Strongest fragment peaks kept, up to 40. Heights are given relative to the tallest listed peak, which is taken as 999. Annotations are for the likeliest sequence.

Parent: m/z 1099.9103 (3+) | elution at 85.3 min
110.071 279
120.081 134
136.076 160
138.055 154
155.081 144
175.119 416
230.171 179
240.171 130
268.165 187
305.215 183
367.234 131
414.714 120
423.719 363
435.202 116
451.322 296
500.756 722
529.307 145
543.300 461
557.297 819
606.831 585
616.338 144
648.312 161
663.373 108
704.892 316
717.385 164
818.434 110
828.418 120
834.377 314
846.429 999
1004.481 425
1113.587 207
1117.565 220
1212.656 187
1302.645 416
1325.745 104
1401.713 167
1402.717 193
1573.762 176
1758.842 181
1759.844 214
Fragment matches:
175.119 y1+ +R
435.202 y3+ +ME
648.312 y5+ +NV
834.377 y7+ +GE
1004.481 y9+ +GL
1117.565 y10+ +L
1302.645 y12+ +GQ
1401.713 y13+ +V
1573.762 y15+ +GD
1758.842 y17+ +GQ
529.307 b2+ +[+304.2071]-SH
616.338 b3+ +S
717.385 b4+ +T
846.429 b5+ +E
423.719 b5++
500.756 b7++ +PG
1113.587 b8+ +L
557.297 b8++
1212.656 b9+ +V
606.831 b9++
1325.745 b10+ +L
663.373 b10++
828.418 b5-H2O+
414.714 b5-H2O++
704.892 b11-H2O++
818.434 a5+
155.081 internal PG
268.165 internal PGL
367.234 internal PGLV
110.071 imm(H)
305.215 intact tag
1402.717 y13+ M+1
1759.844 y17+ M+1
Suggested sequence: [+304.2071]-SHSTEPGLVLTLGQGDVGQLGLGENVMER (0.99)
Molecular formula: C134[13C]7H234N38[15N]2O48S | Precursor mass error: +2.9 ppm | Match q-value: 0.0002 | Source protein: Regulator of chromosome condensation (RCC1, P18754) | Taxon: Homo sapiens | Neutral mass: 3296.709 Da | Residues whose order the peaks leave open: S1-H2, P6-G7, T11-L12, G13-Q14, G15-D16, G18-Q19, G21-L22, G23-E24, N25-V26, M27-E28

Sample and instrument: Biological source: Homo sapiens. Experimental condition: material: cells. Digest: trypsin. The technique used to fragment the peptides was HCD.